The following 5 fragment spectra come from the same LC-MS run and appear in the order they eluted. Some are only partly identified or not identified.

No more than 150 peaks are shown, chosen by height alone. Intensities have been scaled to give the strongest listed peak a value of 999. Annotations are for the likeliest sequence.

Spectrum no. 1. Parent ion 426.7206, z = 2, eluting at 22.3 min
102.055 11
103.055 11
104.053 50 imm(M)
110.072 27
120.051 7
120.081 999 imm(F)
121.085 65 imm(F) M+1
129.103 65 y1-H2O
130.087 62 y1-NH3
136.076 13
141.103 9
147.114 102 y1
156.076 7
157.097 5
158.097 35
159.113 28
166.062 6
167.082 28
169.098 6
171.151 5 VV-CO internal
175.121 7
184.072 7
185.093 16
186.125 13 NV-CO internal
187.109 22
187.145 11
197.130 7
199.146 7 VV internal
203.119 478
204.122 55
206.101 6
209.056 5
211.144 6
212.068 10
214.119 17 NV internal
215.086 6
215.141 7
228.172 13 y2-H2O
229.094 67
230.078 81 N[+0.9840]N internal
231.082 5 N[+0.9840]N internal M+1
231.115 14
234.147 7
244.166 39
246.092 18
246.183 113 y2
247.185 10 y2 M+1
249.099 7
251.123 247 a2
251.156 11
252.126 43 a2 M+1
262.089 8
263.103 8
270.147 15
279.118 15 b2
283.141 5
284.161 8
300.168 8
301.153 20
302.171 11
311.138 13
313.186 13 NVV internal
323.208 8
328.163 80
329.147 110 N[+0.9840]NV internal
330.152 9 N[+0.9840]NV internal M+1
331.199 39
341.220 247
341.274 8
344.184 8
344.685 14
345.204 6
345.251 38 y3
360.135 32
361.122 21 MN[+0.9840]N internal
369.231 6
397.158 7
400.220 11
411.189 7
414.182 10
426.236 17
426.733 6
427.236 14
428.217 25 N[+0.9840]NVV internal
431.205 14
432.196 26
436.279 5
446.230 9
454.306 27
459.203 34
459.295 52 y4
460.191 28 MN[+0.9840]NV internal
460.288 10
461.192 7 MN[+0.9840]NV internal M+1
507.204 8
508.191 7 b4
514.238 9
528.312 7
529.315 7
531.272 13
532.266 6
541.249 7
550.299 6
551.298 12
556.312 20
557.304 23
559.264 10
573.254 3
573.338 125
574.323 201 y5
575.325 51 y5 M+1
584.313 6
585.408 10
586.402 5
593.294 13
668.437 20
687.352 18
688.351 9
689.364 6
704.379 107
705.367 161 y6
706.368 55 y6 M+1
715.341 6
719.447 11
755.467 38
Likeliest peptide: FMN[+0.9840]NVVK
Confidence in the match: 95%
Theoretical neutral mass: 851.4211 Da
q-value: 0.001
Organism: Saccharomyces cerevisiae

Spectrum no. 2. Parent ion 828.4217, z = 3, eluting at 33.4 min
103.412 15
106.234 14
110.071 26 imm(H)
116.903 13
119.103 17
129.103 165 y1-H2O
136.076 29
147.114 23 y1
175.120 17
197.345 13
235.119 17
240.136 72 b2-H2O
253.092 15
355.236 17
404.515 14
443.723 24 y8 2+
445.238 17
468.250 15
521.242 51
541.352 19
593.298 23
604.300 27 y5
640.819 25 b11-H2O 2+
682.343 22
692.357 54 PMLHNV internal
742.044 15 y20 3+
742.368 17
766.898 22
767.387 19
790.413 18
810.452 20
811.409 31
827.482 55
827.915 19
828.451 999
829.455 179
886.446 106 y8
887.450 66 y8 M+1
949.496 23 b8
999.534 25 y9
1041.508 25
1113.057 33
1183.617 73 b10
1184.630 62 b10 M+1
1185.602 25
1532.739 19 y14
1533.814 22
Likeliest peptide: EKPMLHNVPHDPSLPGQWEAAK selected as M+2
Confidence in the match: 90%
Theoretical neutral mass: 2480.2271 Da
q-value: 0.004
Organism: Saccharomyces cerevisiae

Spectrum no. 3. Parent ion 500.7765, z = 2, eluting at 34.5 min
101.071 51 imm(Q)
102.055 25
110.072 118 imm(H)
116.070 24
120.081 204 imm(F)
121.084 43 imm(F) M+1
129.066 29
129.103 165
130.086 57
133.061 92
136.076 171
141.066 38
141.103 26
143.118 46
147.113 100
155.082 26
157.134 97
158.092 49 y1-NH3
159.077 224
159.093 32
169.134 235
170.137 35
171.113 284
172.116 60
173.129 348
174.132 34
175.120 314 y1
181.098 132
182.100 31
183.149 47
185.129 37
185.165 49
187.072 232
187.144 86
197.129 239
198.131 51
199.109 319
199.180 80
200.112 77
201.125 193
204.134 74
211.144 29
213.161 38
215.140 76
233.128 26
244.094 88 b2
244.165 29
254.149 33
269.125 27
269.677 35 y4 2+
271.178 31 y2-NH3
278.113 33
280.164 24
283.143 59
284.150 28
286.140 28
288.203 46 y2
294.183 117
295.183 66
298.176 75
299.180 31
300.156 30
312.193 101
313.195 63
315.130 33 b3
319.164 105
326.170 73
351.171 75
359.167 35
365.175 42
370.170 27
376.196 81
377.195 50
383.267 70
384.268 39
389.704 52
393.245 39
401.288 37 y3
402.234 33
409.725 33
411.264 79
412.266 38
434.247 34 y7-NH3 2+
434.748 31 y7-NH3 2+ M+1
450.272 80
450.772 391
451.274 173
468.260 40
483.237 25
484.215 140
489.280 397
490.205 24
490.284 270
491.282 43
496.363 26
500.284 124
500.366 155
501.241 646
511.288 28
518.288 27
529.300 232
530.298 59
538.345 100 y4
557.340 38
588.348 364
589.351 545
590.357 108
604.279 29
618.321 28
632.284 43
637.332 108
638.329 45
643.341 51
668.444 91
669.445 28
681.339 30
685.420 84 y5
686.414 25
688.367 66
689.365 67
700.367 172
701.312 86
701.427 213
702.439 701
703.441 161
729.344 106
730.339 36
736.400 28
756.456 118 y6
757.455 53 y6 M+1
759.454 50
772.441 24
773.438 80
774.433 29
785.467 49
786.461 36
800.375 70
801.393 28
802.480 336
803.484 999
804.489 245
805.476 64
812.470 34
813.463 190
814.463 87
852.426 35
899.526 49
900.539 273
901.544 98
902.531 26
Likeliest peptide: DQAFHILR selected as M+1
Confidence in the match: 75%

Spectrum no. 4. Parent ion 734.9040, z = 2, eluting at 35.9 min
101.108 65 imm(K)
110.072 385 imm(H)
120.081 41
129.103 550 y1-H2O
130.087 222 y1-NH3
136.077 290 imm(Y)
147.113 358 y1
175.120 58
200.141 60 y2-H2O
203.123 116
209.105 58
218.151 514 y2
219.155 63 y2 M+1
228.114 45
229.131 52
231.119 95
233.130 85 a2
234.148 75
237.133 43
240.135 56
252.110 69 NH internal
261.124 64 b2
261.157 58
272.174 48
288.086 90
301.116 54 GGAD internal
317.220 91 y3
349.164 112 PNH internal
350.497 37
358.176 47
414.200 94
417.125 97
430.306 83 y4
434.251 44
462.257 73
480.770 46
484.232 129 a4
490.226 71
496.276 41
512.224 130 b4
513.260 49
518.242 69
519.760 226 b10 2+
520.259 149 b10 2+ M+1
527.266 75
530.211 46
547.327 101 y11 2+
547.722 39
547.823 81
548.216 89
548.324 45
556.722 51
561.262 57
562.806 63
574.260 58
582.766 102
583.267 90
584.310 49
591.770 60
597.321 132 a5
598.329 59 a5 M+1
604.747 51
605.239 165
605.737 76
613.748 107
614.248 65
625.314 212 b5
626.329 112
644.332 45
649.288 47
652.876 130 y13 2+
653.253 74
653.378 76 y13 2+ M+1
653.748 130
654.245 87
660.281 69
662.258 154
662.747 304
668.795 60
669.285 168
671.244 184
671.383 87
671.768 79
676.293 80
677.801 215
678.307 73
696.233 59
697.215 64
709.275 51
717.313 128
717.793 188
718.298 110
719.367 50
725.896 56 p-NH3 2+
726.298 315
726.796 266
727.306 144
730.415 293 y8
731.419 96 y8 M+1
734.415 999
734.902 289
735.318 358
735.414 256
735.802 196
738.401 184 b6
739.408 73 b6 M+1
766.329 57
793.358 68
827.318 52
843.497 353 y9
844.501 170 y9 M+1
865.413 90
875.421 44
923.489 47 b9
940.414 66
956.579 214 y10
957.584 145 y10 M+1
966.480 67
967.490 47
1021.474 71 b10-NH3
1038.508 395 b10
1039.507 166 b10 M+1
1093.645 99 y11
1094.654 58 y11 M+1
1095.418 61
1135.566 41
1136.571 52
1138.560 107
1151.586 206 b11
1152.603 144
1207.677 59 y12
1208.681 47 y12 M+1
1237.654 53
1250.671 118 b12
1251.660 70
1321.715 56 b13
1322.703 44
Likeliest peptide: YPNHLIGGADLVAK selected as M+1
Confidence in the match: 99%
Theoretical neutral mass: 1466.7882 Da
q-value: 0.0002
Organism: Saccharomyces cerevisiae

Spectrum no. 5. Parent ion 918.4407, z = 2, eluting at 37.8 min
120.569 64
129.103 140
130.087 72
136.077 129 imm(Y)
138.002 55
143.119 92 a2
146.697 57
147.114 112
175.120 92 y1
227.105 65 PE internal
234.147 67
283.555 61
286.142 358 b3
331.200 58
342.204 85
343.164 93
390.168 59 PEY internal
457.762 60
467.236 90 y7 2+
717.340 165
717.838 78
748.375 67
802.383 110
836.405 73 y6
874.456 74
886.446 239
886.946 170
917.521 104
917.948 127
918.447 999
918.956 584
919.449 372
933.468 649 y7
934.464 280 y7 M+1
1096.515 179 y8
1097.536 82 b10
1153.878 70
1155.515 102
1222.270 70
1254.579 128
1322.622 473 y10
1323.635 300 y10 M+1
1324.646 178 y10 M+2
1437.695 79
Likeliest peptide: AVDLN[+0.9840]PEYPPTYYHR
Confidence in the match: 55%
Other contenders: AVDLNPEYPPTYYHR selected as M+1, 35%
Deamidation and a 13C precursor both add about 1 Da.
Organism: Saccharomyces cerevisiae

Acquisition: This sample is of Saccharomyces cerevisiae origin. Percoll-gradient purified mitochondria from YPGlyA-grown cells, guanidine lysis, acetone precipitation, tryptic digestion; Evosep One with Orbitrap Exploris 480, DDA positive mode; searches include phosphoadenosine (HKSTY) and phosphorylation variable modifications. Conditions of this sample: material: mitochondria; genotype: fmp40 deletion; method: Orbitrap Exploris 480, DDA positive mode. Protein cleavage by trypsin. Fragmented using HCD.